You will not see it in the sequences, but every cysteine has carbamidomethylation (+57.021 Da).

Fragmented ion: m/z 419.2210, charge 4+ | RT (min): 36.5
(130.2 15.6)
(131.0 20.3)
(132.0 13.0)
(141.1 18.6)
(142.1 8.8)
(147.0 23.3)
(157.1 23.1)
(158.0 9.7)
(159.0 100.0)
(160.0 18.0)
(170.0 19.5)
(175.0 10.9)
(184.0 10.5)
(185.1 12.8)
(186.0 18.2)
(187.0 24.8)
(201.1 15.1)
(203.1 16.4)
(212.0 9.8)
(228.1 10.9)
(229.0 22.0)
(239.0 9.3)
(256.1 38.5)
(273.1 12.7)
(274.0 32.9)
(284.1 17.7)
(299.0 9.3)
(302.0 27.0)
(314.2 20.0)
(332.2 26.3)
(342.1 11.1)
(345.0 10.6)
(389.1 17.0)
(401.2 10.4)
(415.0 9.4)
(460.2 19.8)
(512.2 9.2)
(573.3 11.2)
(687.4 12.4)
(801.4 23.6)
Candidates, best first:
1. ASDADLNWNNLKGKK (firm)
Precursor mass error: +1.0 ppm
Share of listed intensity explained: 33%
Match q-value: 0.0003
Residues the ladder does not order: A1-D3, D5-W8, N10-L11, G13-K14
Peak annotations:
(130.2 15.6) <?>
(131.0 20.3) <a2>
(132.0 13.0) <?>
(141.1 18.6) <?>
(142.1 8.8) <?>
(147.0 23.3) <y1>
(157.1 23.1) <?>
(158.0 9.7) <?>
(159.0 100.0) <?>
(160.0 18.0) <?>
(170.0 19.5) <?>
(175.0 10.9) <?>
(184.0 10.5) <?>
(185.1 12.8) <?>
(186.0 18.2) <?>
(187.0 24.8) <?>
(201.1 15.1) <?>
(203.1 16.4) <?>
(212.0 9.8) <?>
(228.1 10.9) <?>
(229.0 22.0) <?>
(239.0 9.3) <?>
(256.1 38.5) <b3-H2O>
(273.1 12.7) <?>
(274.0 32.9) <b3>
(284.1 17.7) <?>
(299.0 9.3) <?>
(302.0 27.0) <?>
(314.2 20.0) <y3-H2O>
(332.2 26.3) <y3>
(342.1 11.1) <?>
(345.0 10.6) <b4>
(389.1 17.0) <?>
(401.2 10.4) <y7++>
(415.0 9.4) <?>
(460.2 19.8) <y4>
(512.2 9.2) <?>
(573.3 11.2) <y5 or b6>
(687.4 12.4) <y6>
(801.4 23.6) <y7>

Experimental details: For digestion, trypsin was used. The peptide ions were fragmented by HCD. MS2 resolution: low (0.5 m/z tolerance).